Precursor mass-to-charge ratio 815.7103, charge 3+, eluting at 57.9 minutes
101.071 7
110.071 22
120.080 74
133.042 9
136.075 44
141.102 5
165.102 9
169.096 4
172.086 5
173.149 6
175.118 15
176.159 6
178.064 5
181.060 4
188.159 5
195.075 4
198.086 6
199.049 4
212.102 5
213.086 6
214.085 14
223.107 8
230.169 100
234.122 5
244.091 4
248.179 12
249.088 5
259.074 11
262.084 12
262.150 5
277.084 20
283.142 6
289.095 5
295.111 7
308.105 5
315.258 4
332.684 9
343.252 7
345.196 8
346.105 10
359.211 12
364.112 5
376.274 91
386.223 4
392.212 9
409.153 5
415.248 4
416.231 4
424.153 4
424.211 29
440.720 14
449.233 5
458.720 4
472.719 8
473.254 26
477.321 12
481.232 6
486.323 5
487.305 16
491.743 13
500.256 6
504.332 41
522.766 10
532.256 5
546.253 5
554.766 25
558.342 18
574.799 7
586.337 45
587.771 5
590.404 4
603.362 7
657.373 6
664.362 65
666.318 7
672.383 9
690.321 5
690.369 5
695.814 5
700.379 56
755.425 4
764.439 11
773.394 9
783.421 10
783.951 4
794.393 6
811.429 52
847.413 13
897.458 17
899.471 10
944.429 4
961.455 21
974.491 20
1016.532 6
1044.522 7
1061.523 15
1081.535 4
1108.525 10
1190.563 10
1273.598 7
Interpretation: [TMT6plex]-EGGLNM[Oxidation]NFM[Oxidation]ESYFC[Carbamidomethyl]QK[TMT6plex], 99%
Mods: a TMT 6/10/11-plex tag on the N-terminus, oxidation on M6, oxidation on M9, carbamidomethylation on C14 and a TMT 6/10/11-plex tag on K16; Molecular formula: C100[13C]8H163N23[15N]2O33S3; Calculated monoisotopic mass: 2444.1216 Da; Bond coverage: 15 of 15; Protein: Desmoglein-1 (DSG1, Q02413); Protein positions: 686-701; Measured neutral mass: 2444.109 Da; Residues the ladder does not order: none
Peak identities:
m/z 230.169: intact tag
m/z 376.274: y1
m/z 120.080: immonium F
m/z 664.362: y3
m/z 700.379: b5
m/z 811.429: y4
m/z 586.337: b4
m/z 136.075: immonium Y
m/z 504.332: y2
m/z 473.254: b3
m/z 961.455: b7
m/z 277.084: internal-M[Oxidation]E
m/z 974.491: y5
m/z 558.342: a4
m/z 897.458: b7-CH4SO
m/z 487.305: y2-NH3
m/z 1061.523: y6
m/z 847.413: b6
m/z 359.211: b1
m/z 262.084: internal-NM[Oxidation]
m/z 259.074: internal-M[Oxidation]E-H2O
m/z 1190.563: y7
m/z 1108.525: b8
m/z 346.105: internal-M[Oxidation]ES-H2O
m/z 783.421: b6-CH4SO
m/z 672.383: a5
m/z 133.042: immonium C(cam)
m/z 332.684: y3^2
m/z 1044.522: b8-CH4SO
m/z 1273.598: y8-CH4SO
m/z 101.071: immonium Q
m/z 295.111: internal-FM[Oxidation]
m/z 409.153: internal-M[Oxidation]NF
m/z 308.105: internal-FC[Carbamidomethyl]
m/z 364.112: internal-M[Oxidation]ES
m/z 289.095: internal-C[Carbamidomethyl]Q
m/z 249.088: internal-M[Oxidation]E-CO
m/z 486.323: y2-H2O
m/z 416.231: b2
m/z 424.153: internal-FM[Oxidation]E
m/z 944.429: b7-NH3

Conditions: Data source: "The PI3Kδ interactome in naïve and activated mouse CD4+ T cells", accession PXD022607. Sample from Mus musculus. Streptavidin pull-down of p110δ-AviTag or control from lysates; in-gel trypsin digestion; TMT10plex labelling; high-pH reversed-phase fractionation; nLC-MS/MS on Q Exactive Plus with HCD. Experimental condition: material: CD4+ T cell blasts; extract: streptavidin affinity purification; mixed: p110δ-AviTag vs control pull-down, unstimulated vs TCR-stimulated. Proteolytic enzyme: trypsin. Precursors were fragmented using HCD; instrument: Q Exactive Plus.